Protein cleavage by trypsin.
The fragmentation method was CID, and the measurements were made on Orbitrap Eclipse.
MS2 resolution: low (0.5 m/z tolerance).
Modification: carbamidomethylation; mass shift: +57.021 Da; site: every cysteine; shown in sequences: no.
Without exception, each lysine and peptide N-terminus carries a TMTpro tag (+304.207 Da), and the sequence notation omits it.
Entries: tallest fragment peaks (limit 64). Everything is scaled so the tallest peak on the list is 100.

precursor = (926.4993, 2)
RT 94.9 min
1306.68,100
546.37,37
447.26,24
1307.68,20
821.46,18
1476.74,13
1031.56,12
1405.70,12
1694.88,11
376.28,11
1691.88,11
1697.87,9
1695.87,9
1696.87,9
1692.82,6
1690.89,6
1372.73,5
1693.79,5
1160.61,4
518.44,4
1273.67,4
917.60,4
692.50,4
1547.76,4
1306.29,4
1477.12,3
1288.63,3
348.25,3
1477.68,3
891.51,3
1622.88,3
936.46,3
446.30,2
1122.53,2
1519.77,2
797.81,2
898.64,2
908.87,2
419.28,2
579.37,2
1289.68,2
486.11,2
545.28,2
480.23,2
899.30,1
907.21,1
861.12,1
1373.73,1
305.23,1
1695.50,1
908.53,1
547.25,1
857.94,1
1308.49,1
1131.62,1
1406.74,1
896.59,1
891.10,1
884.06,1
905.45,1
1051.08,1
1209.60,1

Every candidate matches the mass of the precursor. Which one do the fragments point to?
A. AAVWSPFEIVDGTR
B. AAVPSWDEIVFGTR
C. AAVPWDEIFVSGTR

B, that is, AAVPSWDEIVFGTR.

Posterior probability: 0.99
Interpreted peaks: 1306.68 y11 | 546.37 b3 | 447.26 b2 | 1307.68 y11 isotope | 821.46 y7 | 1476.74 y13 | 1031.56 b7 | 1405.70 y12 | 376.28 b1 | 1372.73 b10 | 1160.61 b8 | 518.44 a3 | 1273.67 b9 | 917.60 parent-H2O 2+ | 692.50 y6 | 1288.63 y11-H2O | 348.25 a1 | 936.46 y8 | 1122.53 y9 | 1519.77 b11 | 419.28 a2 | 579.37 y5 | 480.23 y4 | 1373.73 b10 isotope | 547.25 b3 isotope | 1406.74 y12 isotope